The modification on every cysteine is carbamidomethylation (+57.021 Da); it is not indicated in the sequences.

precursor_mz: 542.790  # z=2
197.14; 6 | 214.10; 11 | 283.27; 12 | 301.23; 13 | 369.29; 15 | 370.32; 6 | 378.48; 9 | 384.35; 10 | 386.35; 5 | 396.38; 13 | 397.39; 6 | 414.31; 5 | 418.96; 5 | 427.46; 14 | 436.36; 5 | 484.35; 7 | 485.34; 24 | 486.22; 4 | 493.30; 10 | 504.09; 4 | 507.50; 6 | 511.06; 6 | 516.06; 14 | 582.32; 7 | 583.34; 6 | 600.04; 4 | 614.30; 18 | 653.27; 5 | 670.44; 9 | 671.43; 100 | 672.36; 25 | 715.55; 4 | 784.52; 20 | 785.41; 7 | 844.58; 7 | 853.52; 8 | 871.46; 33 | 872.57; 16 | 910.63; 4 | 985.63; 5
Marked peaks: 197.14 (b2-NH3), 214.10 (b2), 283.27 (b3-H2O), 301.23 (b3), 384.35 (y3), 386.35 (a4), 396.38 (b4-H2O), 414.31 (b4), 427.46 (y8-H2O²⁺), 436.36 (y8²⁺), 484.35 (y9-H2O²⁺), 485.34 (y4), 486.22 (y4+i), 493.30 (y9²⁺), 582.32 (b6-H2O), 614.30 (y5), 671.43 (y6), 672.36 (y6+i), 784.52 (y7), 785.41 (y7+i), 853.52 (y8-H2O), 871.46 (y8), 872.57 (y8+i), 985.63 (y9)
Leading candidate: VNSLGETAQR[+10.0083]
Reliability: firm
Mods: a heavy SILAC label on R10 | Formula: C37[13C]6H75N11[15N]4O17 | Monoisotopic mass: 1083.5548 Da | Explained intensity: 77% | Protein match: Spectrin alpha chain, non-erythrocytic 1 (Sptan1, P16546) | Organism: Mus musculus | Residues whose order the peaks leave open: A8-R10

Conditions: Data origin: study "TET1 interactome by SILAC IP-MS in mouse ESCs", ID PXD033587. organism=Mus musculus. The study asks whether TET1 has catalytic activity-independent functions at bivalent genes in mouse embryonic stem cells by mapping its protein interactome. FLAG-tagged TET1 immunoprecipitates were compared with empty-vector immunoprecipitates by SILAC, in two label-swapped biological replicates. Experimental condition: material: embryonic stem cells; silac mix: empty vector IP (light) vs Tet1 FLAG IP (heavy). Digestion was done with trypsin. MS instrument: LTQ Orbitrap Velos | fragmentation: CID. Fragment masses are of low resolution, good to about 0.5 m/z.